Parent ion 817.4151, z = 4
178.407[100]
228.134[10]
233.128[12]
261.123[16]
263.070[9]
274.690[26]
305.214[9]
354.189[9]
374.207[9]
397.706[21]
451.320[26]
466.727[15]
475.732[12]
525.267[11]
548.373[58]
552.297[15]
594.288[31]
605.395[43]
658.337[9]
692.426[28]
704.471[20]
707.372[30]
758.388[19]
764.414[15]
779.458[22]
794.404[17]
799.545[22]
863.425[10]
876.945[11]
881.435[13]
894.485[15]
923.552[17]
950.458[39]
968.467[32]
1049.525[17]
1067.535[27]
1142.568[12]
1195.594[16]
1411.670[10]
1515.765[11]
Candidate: [+304.2071]-C[+57.0215]ELSSSVQTDINLPYLTM[+15.9949]DSSGPK[+304.2071] - 0.99
Chemical formula: C127[13C]14H230N30[15N]4O49S2
Bond coverage: 16 of 23
Organism: Homo sapiens
Peak annotations:
mz,ion
228.134,int. VQ
233.128,int. PY-CO
261.123,int. PY
263.070,int. M[+15.9949]D
274.690,y2(2+)
305.214,whole tag
374.207,int. LPY
451.320,y1
548.373,y2
594.288,b2
605.395,y3
692.426,y4
707.372,b3
758.388,y11(2+)
779.458,y5
794.404,b4
863.425,b5-H2O
881.435,b5
894.485,y6
950.458,b6-H2O
968.467,b6
1049.525,b7-H2O
1067.535,b7
1142.568,y8
1195.594,b8
1411.670,b10
1515.765,y11

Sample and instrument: The sample was sourced from Homo sapiens. The sample: strain: HCT116; material: cell lysate; extract: soluble fraction after 48-58 °C heat gradient; multiplexed treatments: water control, O-acetyl-ADP-ribose, ADP-ribose, nicotinamide, NAD, AMP (1 mM each). Protease used: trypsin. Instrument: Orbitrap Fusion Lumos (fragmentation by HCD).